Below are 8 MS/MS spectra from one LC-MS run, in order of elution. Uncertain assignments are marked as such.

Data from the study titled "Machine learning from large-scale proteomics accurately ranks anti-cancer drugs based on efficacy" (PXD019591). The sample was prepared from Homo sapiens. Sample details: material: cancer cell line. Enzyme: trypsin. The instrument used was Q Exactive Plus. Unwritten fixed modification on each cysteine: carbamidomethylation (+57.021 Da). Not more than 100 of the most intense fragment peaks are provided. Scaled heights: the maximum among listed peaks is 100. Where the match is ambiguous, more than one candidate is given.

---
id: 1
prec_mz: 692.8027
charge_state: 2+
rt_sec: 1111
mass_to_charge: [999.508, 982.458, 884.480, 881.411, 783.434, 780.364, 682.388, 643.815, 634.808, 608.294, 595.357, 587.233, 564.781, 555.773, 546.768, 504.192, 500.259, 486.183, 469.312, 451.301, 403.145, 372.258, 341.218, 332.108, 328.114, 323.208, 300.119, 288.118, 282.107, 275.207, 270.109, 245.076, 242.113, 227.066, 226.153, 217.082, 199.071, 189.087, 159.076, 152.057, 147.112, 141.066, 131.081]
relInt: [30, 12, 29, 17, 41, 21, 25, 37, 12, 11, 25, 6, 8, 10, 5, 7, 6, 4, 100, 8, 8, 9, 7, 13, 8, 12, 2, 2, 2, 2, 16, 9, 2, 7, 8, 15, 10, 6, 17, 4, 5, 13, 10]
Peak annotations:
- 147.112: y1
- 275.207: y2
- 372.258: y3
- 469.312: y4
- 780.364: y7
- 881.411: y8
- 982.458: y9
- 159.076: b2
- 288.118: b3
- 403.145: b4
- 504.192: b5
- 451.301: y4-H2O
- 595.357: y6-H3PO4
- 682.388: y7-H3PO4
- 783.434: y8-H3PO4
- 884.480: y9-H3PO4
- 999.508: y10-H3PO4
- 500.259: y10-H3PO4++
- 564.781: y11-H3PO4++
- 608.294: y12-H3PO4++
- 141.066: b2-H2O
- 270.109: b3-H2O
- 486.183: b5-H2O
- 587.233: b6-H2O
- 131.081: a2
- 643.815: parent-H3PO4++
- 189.087: internal-TS
- 199.071: internal-SE-H2O
- 217.082: internal-SE
- 226.153: internal-PK
- 227.066: internal-ED-H2O
- 245.076: internal-ED
- 323.208: internal-PPK
- 332.108: internal-SED
Possible identities:
#1 ASEDTTSGS[+79.9663]PPKK - 98%

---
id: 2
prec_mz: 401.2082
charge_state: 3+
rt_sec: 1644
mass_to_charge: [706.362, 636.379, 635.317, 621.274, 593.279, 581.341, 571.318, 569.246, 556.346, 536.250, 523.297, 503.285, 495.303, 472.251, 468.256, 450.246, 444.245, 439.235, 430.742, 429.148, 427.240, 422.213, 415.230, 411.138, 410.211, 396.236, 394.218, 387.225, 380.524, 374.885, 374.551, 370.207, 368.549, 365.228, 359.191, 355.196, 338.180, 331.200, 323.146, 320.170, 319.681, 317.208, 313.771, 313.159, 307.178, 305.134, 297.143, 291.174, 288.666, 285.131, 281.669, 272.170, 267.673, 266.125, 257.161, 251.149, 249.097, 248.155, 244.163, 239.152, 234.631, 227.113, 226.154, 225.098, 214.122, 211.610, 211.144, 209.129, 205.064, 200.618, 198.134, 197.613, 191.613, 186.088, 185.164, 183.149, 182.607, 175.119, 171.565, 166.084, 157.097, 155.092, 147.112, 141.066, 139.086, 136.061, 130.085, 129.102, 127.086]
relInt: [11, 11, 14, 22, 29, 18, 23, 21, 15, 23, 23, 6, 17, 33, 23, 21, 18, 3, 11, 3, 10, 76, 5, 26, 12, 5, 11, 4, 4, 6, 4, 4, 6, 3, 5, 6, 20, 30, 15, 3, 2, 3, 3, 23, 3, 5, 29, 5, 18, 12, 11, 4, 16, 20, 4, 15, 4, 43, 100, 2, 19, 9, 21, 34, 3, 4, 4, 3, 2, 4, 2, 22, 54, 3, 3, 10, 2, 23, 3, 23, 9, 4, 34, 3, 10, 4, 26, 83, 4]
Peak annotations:
- 147.112: y1
- 244.163: y2
- 331.200: y3
- 468.256: y4
- 234.631: y4++
- 581.341: y5
- 291.174: y5++
- 411.138: b3
- 621.274: b5
- 129.102: y1-H2O
- 130.085: y1-NH3
- 226.154: y2-H2O
- 157.097: y3-H2O++
- 450.246: y4-H2O
- 227.113: b2-NH3
- 313.159: b3-H3PO4
- 410.211: b4-H3PO4
- 523.297: b5-H3PO4
- 636.379: b6-H3PO4
- 387.225: b7-H3PO4++
- 430.742: b8-H3PO4++
- 593.279: a5
- 368.549: parent-H3PO4+++
- 320.170: internal-IHS-H2O
- 338.180: internal-IHS
Possible identities:
#1 SRS[+79.9663]PIIHSPK - 95%

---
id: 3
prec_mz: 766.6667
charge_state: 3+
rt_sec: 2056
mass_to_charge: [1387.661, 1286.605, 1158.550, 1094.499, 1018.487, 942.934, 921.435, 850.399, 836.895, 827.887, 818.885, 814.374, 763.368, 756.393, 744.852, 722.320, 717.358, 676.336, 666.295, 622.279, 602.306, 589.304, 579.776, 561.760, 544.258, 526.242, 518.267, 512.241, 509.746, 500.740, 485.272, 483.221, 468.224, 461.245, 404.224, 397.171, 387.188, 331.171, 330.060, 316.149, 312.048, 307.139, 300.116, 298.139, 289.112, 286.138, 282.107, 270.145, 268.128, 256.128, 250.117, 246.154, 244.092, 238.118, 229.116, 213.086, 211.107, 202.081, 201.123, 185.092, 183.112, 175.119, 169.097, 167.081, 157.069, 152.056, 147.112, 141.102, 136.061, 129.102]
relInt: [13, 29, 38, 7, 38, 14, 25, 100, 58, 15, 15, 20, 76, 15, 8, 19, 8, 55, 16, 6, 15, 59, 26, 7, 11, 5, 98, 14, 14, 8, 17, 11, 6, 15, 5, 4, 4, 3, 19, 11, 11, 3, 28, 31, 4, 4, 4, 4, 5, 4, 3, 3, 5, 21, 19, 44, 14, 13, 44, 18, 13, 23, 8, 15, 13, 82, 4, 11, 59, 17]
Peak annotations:
- 175.119: y1
- 246.154: y2
- 404.224: y4
- 461.245: y5
- 518.267: y6
- 589.304: y7
- 676.336: y8
- 763.368: y9
- 850.399: y10
- 921.435: y11
- 1018.487: y12
- 509.746: y12++
- 229.116: b2
- 316.149: b3
- 500.740: y12-H2O++
- 544.258: y13-H3PO4++
- 1158.550: y14-H3PO4
- 579.776: y14-H3PO4++
- 1286.605: y16-H3PO4
- 1387.661: y17-H3PO4
- 744.852: y18-H3PO4++
- 836.895: y20-H3PO4++
- 942.934: y22-H3PO4++
- 211.107: b2-H2O
- 298.139: b3-H2O
- 201.123: a2
- 141.102: internal-PA-CO
- 167.081: internal-SP-H2O
- 169.097: internal-PA
- 185.092: internal-SP
- 202.081: internal-GGS
- 213.086: internal-PD
- 238.118: internal-PAS-H2O
- 256.128: internal-PAS
- 268.128: internal-PST-H2O
- 282.107: internal-SPD-H2O
- 286.138: internal-PST
- 300.116: internal-SPD
- 387.188: internal-PSTT
- 397.171: internal-SPDP
Possible identities:
#1 EVSPDPSTTGAAS[+79.9663]PASSSAGGSAAR - 99%

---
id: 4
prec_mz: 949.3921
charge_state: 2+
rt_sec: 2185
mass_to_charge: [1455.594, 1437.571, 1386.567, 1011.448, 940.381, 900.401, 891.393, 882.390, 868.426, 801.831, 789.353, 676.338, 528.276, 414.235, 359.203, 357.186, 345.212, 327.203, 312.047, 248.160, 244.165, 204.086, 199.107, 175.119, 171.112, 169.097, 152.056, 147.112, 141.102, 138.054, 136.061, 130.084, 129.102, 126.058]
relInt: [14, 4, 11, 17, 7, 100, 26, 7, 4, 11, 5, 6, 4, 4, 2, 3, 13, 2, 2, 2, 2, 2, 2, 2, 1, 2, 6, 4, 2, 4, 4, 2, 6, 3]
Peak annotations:
- 147.112: y1
- 248.160: y2
- 345.212: y3
- 357.186: b3
- 676.338: b6
- 1011.448: b9
- 1386.567: b12
- 129.102: y1-H2O
- 130.084: y1-NH3
- 327.203: y3-H2O
- 414.235: y4-H3PO4
- 528.276: y5-H3PO4
- 789.353: y7-H3PO4
- 1455.594: b13-H3PO4
- 900.401: parent-H3PO4++
- 940.381: parent-H2O++
- 171.112: internal-PT-CO
- 199.107: internal-PT
Possible identities:
#1 RAETFAGYDCTNS[+79.9663]PTK - 99%

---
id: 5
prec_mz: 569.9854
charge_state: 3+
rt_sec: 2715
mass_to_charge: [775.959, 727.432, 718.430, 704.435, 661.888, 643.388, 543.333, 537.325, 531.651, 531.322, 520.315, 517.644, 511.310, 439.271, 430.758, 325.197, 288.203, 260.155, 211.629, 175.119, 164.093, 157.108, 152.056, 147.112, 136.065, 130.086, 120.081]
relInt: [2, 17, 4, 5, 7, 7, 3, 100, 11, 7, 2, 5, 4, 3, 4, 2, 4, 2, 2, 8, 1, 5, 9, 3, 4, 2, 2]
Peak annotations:
- 175.119: y1
- 288.203: y2
- 325.197: b3
- 211.629: b4++
- 260.155: b5++
- 157.108: y1-H2O
- 439.271: y8-H3PO4++
- 643.388: y12-H3PO4++
- 727.432: y14-H3PO4++
- 661.888: b13-H3PO4++
- 718.430: b14-H3PO4++
- 537.325: parent-H3PO4+++
Possible identities:
#1 RPAPPLTPGRLPS[+79.9663]IR - 95%
#2 RPAPPLT[+79.9663]PGRLPSIR - 5%
Positional isomers that this scan does not fully resolve.

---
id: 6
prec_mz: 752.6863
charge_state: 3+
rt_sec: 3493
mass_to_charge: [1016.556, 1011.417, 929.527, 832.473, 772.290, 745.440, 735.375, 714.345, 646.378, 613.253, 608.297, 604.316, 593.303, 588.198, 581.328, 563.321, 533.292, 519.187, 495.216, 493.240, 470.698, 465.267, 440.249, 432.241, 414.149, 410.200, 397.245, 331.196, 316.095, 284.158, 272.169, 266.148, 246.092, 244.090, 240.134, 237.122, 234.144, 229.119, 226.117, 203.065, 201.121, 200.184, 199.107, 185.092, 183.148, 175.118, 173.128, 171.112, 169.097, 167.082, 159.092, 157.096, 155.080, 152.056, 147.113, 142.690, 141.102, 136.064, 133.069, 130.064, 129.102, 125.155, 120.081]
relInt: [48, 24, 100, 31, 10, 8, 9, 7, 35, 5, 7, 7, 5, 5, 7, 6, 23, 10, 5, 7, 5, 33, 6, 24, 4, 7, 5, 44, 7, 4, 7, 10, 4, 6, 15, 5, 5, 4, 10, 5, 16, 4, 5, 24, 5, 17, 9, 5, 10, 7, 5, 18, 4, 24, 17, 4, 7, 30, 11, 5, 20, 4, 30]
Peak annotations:
- 147.113: y1
- 234.144: y2
- 331.196: y3
- 432.241: y4
- 533.292: y5
- 646.378: y6
- 745.440: y7
- 832.473: y8
- 929.527: y9
- 465.267: y9++
- 1016.556: y10
- 714.345: y21+++
- 203.065: b2
- 519.187: b5
- 129.102: y1-H2O
- 157.096: y3-H2O++
- 316.095: b3-H2O
- 141.102: internal-PA-CO
- 167.082: internal-SP-H2O
- 169.097: internal-PA
- 171.112: internal-TP-CO
- 173.128: internal-LS-CO
- 185.092: internal-SP
- 199.107: internal-TP
- 201.121: internal-LS
- 240.134: internal-PAA
- 266.148: internal-PSV-H2O
- 284.158: internal-PSV
- 397.245: internal-PSVL
- 440.249: internal-PAALS
Possible identities:
#1 DSMNATST[+79.9663]PAALSPSVLTTPSK - 55%
#2 DSMNATS[+79.9663]TPAALSPSVLTTPSK - 30%
#3 DSMNAT[+79.9663]STPAALSPSVLTTPSK - 10%
Positional isomers that this scan does not fully resolve.

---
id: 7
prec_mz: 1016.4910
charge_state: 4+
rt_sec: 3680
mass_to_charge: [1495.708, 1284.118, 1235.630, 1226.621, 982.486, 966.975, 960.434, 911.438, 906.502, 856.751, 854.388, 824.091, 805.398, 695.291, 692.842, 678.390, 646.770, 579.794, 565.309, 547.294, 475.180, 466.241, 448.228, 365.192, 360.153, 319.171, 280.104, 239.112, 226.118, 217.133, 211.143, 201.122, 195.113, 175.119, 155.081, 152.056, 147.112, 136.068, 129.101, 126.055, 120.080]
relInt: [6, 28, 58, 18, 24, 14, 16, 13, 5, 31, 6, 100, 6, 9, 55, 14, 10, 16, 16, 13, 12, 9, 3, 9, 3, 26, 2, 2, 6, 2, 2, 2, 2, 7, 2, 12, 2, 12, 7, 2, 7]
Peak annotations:
- 175.119: y1
- 319.171: y3
- 579.794: y10++
- 692.842: y12++
- 854.388: y14++
- 960.434: y16++
- 856.751: y22+++
- 365.192: b3
- 466.241: b4
- 565.309: b5
- 678.390: b6
- 906.502: b8
- 1495.708: b13
- 805.398: y14-H3PO4++
- 911.438: y16-H3PO4++
- 1235.630: y22-H3PO4++
- 448.228: b4-H2O
- 195.113: internal-PP
- 201.122: internal-TV
- 211.143: internal-IP
- 239.112: internal-HT
- 360.153: internal-DPF
- 475.180: internal-DDPF
- 120.080: F immonium
Possible identities:
#1 INHTVILDDPFDDPPDLLIPDRS[+79.9663]PEPTREQLDSGR - 90%

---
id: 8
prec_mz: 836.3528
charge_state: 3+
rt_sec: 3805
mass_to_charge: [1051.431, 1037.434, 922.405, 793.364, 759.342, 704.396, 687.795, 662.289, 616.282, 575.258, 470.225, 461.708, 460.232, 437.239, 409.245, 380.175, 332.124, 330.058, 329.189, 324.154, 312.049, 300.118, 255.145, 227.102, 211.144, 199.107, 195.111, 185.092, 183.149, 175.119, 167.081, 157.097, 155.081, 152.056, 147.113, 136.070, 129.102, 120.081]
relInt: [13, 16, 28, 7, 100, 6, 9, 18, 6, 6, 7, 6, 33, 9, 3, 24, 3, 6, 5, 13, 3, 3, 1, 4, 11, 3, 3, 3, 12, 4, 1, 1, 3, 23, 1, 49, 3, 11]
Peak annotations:
- 175.119: y1
- 329.189: y3
- 460.232: y4
- 575.258: y5
- 662.289: y6
- 759.342: y7
- 380.175: y7++
- 922.405: y8
- 461.708: y8++
- 1037.434: y9
- 211.144: b2
- 437.239: b4
- 704.396: b7
- 255.145: y2-NH3
- 1051.431: y19-H3PO4++
- 183.149: a2
- 409.245: a4
- 155.081: internal-PG
- 157.097: internal-PS-CO
- 167.081: internal-PS-H2O
- 185.092: internal-PS
- 195.111: internal-PP
- 199.107: internal-PE-CO
- 227.102: internal-PE
- 300.118: internal-PSD
- 324.154: internal-PPE
- 470.225: internal-PGLSD
- 120.081: F immonium
Possible identities:
#1 LPPEPGLSDS[+79.9663]YSFDYPSDMGPR - 35%
#2 LPPEPGLSDSYS[+79.9663]FDYPSDMGPR - 30%
#3 LPPEPGLS[+79.9663]DSYSFDYPSDMGPR - 20%
#4 LPPEPGLSDSY[+79.9663]SFDYPSDMGPR - 10%
Positional isomers that this scan does not fully resolve.